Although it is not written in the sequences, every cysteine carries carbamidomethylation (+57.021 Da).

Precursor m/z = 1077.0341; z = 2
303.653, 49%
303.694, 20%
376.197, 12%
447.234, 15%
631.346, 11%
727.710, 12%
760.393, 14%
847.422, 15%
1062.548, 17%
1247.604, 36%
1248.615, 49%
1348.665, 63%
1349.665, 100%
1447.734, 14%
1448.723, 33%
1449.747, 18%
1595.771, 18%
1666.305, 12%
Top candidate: LMGEQFVTGETISEALANSR (90%)
Modifications: none | Elemental formula: C91H149N25O33S | Monoisotopic mass: 2152.0470 Da | Precursor error: +3.1 ppm | Intensity explained: 65% | Bonds covered: 8 of 19 | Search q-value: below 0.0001 | Precursor neutral mass: 2152.054 Da
Peaks accounted for: 376.20 -> y_3, 447.23 -> y_4, 631.35 -> y_6, 760.39 -> y_7, 847.42 -> y_8, 1247.60 -> y_12, 1348.67 -> y_13, 1447.73 -> y_14, 1248.62 -> y_12 iso1, 1349.67 -> y_13 iso1

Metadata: The sample comes from Burkholderia sp. H5.7(2011). Cell pellets lysed in SDS buffer with freeze-thaw and bead beating; SDS-PAGE lanes cut into four sections, in-gel trypsin digestion; nanoLC C18 60 min gradient, Q Exactive HF data-dependent MS/MS; three technical replicates. Sample conditions: strain: SRS-46; genome: SAMN08567954; material: cells; treatment: uranyl nitrate; dose: 1000 µM uranium; time: 1 day; medium: 4 M medium with 0.04% yeast extract. For digestion, trypsin was used.